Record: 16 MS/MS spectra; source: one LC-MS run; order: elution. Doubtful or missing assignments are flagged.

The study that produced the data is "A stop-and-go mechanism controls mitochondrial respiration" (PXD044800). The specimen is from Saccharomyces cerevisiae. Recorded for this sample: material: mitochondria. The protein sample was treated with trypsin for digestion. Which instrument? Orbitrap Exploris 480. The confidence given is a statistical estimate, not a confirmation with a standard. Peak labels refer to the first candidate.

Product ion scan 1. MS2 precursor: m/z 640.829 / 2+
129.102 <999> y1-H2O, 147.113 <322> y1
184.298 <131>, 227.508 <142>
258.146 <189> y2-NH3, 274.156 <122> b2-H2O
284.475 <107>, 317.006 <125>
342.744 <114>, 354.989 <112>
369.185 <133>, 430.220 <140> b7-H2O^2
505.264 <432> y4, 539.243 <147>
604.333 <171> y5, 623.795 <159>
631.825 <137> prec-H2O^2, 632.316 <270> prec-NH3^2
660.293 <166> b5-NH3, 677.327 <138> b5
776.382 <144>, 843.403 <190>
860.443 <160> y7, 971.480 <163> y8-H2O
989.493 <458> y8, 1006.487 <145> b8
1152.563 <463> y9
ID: KYEQQVTQ(deam)QK
P(correct): 85%
Other candidates: KYEQQVTQQ(deam)K 10%
Localization is not certain.
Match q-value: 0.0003

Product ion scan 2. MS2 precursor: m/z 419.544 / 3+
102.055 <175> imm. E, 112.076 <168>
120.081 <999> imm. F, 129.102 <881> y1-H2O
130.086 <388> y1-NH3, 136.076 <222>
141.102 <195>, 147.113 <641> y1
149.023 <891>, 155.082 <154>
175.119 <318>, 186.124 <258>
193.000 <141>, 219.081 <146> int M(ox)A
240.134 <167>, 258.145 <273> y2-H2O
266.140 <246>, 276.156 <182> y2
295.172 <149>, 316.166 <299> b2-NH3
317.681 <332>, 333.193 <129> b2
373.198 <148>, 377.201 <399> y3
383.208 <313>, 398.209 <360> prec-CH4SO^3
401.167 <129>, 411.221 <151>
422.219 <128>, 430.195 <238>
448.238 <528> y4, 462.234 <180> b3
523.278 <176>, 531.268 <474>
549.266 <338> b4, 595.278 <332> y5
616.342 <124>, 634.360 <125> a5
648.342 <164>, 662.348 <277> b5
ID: FK(cam)ESLM(ox)ATEK
P(correct): 50%
Other candidates: (cam)-FKESLM(ox)ATEK 20%
Localization is not certain.

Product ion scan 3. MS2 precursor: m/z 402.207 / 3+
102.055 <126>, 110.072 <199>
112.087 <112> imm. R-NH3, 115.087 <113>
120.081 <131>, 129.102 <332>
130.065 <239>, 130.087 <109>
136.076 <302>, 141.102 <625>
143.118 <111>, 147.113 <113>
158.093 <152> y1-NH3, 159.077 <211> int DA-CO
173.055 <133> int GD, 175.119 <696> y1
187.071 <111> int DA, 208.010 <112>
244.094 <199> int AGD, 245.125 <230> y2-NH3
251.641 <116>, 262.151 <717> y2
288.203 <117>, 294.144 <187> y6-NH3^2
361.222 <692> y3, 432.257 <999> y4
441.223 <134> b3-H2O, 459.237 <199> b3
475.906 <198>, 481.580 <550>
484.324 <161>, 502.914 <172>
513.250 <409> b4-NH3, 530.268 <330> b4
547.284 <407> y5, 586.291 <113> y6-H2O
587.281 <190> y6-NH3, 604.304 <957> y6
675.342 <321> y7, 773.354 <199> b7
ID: (cam)-KSWAAGDAVSR
P(correct): 60%
Other candidates: K(cam)SWAAGDAVSR 15%
Localization is not certain.

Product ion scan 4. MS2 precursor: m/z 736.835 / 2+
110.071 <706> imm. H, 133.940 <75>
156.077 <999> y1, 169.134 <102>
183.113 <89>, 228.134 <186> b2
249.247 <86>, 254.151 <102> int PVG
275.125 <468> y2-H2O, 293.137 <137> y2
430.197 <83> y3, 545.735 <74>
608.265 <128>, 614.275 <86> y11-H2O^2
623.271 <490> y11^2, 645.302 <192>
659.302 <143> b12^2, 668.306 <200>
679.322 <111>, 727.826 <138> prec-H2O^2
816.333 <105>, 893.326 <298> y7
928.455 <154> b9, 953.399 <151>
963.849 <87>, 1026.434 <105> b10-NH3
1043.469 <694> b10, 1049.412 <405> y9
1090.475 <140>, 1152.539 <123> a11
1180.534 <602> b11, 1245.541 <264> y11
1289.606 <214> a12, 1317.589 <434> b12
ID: LNPVGVPNDDHHH with a sodium ion in place of a proton (+21.982 Da) (unlocalised)
P(correct): 90%

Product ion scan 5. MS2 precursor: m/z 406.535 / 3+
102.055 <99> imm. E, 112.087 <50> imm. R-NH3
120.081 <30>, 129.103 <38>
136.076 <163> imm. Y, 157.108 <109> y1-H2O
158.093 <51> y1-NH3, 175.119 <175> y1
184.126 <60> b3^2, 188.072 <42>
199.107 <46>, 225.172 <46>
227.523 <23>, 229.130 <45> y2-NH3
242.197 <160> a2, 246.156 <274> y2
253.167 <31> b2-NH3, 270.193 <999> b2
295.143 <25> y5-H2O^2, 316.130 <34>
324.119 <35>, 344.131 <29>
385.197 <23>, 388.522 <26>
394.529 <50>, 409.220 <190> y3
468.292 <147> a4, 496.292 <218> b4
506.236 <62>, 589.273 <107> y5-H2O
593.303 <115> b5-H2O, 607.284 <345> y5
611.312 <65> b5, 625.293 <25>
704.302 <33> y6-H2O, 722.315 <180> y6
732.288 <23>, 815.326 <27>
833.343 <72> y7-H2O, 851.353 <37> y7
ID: RLPEDES(-h2o)YAR
P(correct): 40%
Other candidates: RLPEDE(-h2o)SYAR 40%; RLPED(-h2o)ESYAR 10%
Localization is not certain.

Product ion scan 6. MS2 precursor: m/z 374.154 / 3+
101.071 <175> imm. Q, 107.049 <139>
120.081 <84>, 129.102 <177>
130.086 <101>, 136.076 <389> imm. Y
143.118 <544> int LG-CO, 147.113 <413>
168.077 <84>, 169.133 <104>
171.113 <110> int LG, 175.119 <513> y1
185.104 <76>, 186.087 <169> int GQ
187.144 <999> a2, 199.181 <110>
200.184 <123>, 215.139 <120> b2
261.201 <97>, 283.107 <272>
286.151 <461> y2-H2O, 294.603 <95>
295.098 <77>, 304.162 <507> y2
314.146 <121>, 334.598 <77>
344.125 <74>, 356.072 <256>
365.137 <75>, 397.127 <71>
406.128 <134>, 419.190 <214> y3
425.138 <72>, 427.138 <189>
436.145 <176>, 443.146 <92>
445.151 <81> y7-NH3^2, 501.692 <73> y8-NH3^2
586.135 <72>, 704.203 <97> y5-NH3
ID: TLGQDYDER + an aluminium ion in place of three protons (+23.958 Da) (site open)
P(correct): 90%

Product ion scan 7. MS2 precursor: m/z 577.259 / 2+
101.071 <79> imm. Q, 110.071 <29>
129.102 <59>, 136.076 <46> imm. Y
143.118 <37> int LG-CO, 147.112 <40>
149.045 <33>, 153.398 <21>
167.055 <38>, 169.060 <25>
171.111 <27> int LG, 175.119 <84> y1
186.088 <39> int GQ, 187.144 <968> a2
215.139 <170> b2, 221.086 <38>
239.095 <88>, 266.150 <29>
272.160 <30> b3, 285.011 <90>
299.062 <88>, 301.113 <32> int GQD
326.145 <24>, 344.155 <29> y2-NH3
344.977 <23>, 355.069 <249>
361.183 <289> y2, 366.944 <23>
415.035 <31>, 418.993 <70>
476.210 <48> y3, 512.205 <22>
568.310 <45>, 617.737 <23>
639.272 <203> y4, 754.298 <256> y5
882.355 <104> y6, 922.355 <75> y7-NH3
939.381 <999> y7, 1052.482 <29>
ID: TLGQDYDE(cam)R
P(correct): 75%

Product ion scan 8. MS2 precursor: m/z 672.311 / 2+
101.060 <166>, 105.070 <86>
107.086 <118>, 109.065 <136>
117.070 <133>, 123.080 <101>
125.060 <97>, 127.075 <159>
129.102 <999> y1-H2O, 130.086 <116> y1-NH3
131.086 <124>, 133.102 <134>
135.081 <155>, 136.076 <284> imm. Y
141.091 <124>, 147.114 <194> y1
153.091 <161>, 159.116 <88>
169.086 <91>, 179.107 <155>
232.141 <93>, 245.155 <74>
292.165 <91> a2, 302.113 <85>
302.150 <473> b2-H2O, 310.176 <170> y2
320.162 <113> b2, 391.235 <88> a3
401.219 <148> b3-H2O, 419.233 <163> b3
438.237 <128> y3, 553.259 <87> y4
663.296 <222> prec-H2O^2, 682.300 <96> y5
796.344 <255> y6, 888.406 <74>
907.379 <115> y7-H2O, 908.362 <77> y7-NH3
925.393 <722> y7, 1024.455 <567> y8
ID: (fo)-YKVENEDQYK
P(correct): 85%
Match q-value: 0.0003

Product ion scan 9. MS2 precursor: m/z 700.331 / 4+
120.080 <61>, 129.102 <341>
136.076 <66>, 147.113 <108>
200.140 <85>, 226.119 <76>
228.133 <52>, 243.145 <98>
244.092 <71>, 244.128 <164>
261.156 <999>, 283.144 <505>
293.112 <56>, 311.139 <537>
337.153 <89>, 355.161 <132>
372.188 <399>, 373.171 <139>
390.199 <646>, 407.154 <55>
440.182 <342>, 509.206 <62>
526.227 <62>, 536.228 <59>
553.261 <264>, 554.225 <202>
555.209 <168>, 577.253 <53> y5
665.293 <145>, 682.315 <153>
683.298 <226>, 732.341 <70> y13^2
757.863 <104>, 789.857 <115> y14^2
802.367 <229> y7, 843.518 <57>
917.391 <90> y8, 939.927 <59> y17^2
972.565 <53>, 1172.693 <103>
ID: TPHE(me)IQEANSVDM(ox)SALKDPQTDADR
P(correct): 20%
Other candidates: TPHEIQE(me)ANSVDM(ox)SALKDPQTDADR 20%
Localization is not certain.

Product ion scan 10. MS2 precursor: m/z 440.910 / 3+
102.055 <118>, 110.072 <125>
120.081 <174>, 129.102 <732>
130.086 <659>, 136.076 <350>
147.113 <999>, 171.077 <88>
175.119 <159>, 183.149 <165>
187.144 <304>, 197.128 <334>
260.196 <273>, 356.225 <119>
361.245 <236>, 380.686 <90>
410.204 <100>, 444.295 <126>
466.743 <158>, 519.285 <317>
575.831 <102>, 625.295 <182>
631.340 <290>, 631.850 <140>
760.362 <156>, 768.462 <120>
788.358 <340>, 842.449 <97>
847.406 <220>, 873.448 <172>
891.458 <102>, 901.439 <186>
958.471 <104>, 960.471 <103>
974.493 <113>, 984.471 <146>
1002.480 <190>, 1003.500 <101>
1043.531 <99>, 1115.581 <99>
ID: not identified

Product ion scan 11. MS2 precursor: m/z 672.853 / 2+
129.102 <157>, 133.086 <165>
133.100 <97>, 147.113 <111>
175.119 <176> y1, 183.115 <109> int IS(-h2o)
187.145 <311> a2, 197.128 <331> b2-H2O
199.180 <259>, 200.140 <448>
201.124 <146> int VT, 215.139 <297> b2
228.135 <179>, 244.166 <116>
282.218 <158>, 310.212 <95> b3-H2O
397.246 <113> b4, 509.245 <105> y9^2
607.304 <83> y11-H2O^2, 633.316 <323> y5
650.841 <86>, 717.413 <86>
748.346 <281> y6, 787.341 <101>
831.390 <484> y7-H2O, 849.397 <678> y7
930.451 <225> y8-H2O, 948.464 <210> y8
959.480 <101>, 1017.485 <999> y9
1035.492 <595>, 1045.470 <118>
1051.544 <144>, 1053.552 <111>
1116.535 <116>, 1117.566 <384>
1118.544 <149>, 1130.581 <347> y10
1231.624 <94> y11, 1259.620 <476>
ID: LTIS(-h2o)VTDTEVER
P(correct): 60%
Other candidates: LTISVT(-h2o)DTEVER 25%
Localization is not certain.

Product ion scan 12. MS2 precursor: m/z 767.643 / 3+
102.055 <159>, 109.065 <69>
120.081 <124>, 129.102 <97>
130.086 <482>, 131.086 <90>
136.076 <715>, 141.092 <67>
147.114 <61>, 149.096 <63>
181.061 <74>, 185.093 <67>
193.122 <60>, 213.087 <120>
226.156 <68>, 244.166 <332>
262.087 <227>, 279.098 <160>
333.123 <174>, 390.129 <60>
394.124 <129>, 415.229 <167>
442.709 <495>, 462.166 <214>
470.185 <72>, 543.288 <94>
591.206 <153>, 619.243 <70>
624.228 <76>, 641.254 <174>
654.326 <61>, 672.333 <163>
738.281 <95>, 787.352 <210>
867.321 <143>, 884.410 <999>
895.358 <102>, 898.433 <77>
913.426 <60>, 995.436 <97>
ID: no confident match

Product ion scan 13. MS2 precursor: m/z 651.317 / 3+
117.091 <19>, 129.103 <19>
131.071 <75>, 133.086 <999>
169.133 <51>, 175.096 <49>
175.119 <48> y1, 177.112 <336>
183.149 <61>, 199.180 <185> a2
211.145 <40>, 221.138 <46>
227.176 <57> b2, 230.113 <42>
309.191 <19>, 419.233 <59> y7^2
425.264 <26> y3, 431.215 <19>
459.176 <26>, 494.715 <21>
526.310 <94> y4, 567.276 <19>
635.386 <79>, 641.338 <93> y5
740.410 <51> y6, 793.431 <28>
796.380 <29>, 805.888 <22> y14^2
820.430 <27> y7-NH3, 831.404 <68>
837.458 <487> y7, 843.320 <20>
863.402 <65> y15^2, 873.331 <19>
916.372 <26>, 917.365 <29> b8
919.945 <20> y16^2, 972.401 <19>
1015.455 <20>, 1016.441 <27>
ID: LLDTDTSM(ox)VVPVDTHIR, carrying an aluminium ion in place of three protons (+23.958 Da) at an undetermined site
P(correct): 90%

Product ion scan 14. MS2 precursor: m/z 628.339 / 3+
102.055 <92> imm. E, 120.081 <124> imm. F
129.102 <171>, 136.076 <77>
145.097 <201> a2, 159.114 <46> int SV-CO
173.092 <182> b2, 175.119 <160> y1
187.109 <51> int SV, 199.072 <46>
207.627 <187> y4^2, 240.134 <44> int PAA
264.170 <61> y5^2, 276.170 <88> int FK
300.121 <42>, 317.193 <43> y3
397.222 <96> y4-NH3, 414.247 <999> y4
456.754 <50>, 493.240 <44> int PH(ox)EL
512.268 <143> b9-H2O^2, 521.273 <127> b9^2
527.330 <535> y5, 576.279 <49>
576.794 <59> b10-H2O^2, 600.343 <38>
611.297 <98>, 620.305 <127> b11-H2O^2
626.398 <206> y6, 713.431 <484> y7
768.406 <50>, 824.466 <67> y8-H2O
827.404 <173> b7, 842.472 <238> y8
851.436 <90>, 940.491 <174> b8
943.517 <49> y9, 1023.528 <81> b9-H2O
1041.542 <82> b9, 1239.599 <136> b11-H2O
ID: TAFKPH(ox)ELTESVLPAAR
P(correct): 35%
Other candidates: TAFKP(ox)HELTESVLPAAR 15%
Localization is not certain.

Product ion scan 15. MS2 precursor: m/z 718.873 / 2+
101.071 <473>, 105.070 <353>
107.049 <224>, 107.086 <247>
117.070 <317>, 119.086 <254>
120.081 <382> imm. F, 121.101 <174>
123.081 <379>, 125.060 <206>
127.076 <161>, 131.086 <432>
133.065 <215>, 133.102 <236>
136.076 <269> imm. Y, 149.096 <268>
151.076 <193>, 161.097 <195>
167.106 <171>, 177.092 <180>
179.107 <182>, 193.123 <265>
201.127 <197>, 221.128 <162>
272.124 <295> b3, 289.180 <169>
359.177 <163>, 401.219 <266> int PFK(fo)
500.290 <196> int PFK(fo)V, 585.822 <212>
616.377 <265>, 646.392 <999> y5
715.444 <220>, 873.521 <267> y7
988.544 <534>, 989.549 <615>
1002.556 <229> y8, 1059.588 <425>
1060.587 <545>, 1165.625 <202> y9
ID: DGVYENIPFK(fo)VK
P(correct): 30%
Other candidates: DGVYENIPFKVK(fo) 10%
Localization is not certain.

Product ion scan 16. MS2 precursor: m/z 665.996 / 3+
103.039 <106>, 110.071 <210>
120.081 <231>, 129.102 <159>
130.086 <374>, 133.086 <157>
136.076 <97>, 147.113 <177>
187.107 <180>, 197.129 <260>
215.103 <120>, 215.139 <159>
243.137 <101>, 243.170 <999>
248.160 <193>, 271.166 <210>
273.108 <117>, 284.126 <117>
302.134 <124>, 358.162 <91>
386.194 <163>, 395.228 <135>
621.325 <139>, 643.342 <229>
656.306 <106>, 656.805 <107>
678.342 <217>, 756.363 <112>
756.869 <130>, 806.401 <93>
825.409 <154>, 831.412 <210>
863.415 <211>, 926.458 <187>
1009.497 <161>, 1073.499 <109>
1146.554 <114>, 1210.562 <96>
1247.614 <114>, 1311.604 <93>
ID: no confident match